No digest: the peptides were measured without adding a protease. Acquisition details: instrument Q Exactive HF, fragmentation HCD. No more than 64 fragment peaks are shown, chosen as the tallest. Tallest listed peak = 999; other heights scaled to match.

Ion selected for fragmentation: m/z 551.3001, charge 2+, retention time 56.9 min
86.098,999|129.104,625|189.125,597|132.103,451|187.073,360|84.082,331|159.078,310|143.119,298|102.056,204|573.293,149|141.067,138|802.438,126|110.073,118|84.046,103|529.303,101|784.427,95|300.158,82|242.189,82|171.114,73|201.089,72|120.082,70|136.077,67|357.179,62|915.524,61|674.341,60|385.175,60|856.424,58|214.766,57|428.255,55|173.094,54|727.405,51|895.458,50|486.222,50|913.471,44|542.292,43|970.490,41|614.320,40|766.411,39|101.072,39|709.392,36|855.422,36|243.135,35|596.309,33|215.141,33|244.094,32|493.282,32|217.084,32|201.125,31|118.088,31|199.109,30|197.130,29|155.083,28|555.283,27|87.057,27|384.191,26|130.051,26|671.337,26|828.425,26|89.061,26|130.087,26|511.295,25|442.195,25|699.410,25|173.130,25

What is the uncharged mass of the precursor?
1100.586 Da, which is the difference m/z − 1.00728 multiplied by 2.

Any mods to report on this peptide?
No modifications to list.

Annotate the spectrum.
  84.046 imm E-H2O
  84.082 imm K-NH3
  86.098 imm L/I
  102.056 imm E
  132.103 y1
  159.078 a2
  171.114 y2-H2O
  187.073 b2
  189.125 y2
  199.109 internal-TP
  215.141 internal-EI-CO
  242.189 internal-IK
  243.135 internal-EI
  244.094 internal-GEG
  300.158 b3
  357.179 y4-H2O
  385.175 internal-PTGE
  428.255 b4
  442.195 internal-PTGEG
  511.295 b5-H2O
  529.303 b5
  542.292 parent-H2O++
  555.283 y6-H2O
  573.293 y6
  674.341 y7
  699.410 a7
  709.392 b7-H2O
  727.405 b7
  766.411 b8-H2O
  784.427 b8
  802.438 y8
  895.458 b9-H2O
  913.471 b9
  915.524 y9
  970.490 b10

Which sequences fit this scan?
  GEIKTPTGEGL [confident]

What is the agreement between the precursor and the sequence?
+13.0 ppm, based on a calculated m/z of 551.2930.

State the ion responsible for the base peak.
The m/z 86.098 peak is imm L/I, meaning the immonium ion of leucine or isoleucine.